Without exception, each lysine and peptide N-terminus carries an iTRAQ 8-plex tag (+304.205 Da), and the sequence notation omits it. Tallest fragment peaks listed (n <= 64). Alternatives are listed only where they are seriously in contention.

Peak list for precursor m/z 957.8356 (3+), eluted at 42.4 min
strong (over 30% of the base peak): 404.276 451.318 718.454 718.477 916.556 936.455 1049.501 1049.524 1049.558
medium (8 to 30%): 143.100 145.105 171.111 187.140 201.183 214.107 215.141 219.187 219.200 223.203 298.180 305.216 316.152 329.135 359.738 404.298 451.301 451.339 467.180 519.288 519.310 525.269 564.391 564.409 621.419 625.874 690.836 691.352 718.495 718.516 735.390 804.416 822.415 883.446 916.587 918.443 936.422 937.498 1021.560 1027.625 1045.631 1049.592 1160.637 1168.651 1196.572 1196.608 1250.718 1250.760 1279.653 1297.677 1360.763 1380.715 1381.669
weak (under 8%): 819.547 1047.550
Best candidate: VDTDSNLFTTITVDEPTPGLK - 0.99
Modifications: only the fixed ones
Chemical formula: C113[13C]14H207N29[15N]2O43
Bond coverage: 16 of 20
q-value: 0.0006
Observed mass: 2870.485 Da
Explained peaks: {"y1": 451.318, "y2": 564.409, "y3": 621.419, "y4": 718.477, "y4^2": 359.738, "y6": 916.587, "y7": 1045.631, "y8": 1160.637, "y10": 1360.763, "b1": 404.276, "b2": 519.310, "b4": 735.390, "b5": 822.415, "b6": 936.455, "b7": 1049.558, "b8": 1196.608, "b9": 1297.677, "y7-H2O": 1027.625, "b5-H2O": 804.416, "b6-H2O": 918.443, "b9-H2O": 1279.653, "b10-H2O": 1380.715, "b10-NH3": 1381.669, "internal GL": 171.111, "internal TI": 215.141, "internal TVD": 316.152, "intact tag": 305.216}

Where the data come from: The sample under study is from Arachis hypogaea. The sample: run type: fraction series; material: shell; extract: high-pH reversed-phase peptide fraction; itraq channels: mixed treatment conditions. Proteolysis: trypsin. Analysis was carried out on TripleTOF 5600.